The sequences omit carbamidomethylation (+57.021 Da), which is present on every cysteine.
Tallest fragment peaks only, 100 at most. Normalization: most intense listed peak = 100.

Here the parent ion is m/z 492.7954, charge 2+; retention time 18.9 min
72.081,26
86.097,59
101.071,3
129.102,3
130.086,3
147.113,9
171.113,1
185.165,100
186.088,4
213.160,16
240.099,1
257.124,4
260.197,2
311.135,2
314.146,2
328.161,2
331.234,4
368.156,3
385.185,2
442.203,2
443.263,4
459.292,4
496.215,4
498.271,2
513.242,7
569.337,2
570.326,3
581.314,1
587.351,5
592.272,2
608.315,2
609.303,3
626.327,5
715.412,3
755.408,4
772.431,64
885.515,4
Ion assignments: y1 +K 147.113, y2 +I 260.197, y3 +A 331.234, y4 +Q 459.292, y5 +Q 587.351, y6 +Q 715.412, y7 +G 772.431, y8 +I 885.515, y8(2+) 443.263, b2 +VI 213.160, y1-H2O 129.102, y1-NH3 130.086, y5-NH3 570.326, y7-NH3 755.408, a2 185.165, int. IG 171.113, int. GQ 186.088, int. QQ 257.124, int. GQQ 314.146, int. QQA 328.161, int. QQQ 385.185, int. GQQQ 442.203, V immonium 72.081, L/I immonium 86.097, Q immonium 101.071
Hits:
- VIGQQQAIK	very strong
Monoisotopic mass: 983.5764 Da; Mass error: -0.1 ppm; Bonds covered: 8 of 8; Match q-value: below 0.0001; Protein: ATP-dependent protease, Hsp 100, part of multi-chaperone system with DnaK, DnaJ, and GrpE (clpB, Q0RB85); Measured neutral mass: 983.576 Da; Residues whose order the peaks leave open: none

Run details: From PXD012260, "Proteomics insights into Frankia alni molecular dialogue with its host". The sample was prepared from Frankia alni ACN14a. Experimental condition: strain: ACN14a. Digestion protease: trypsin. Data were collected on Q Exactive.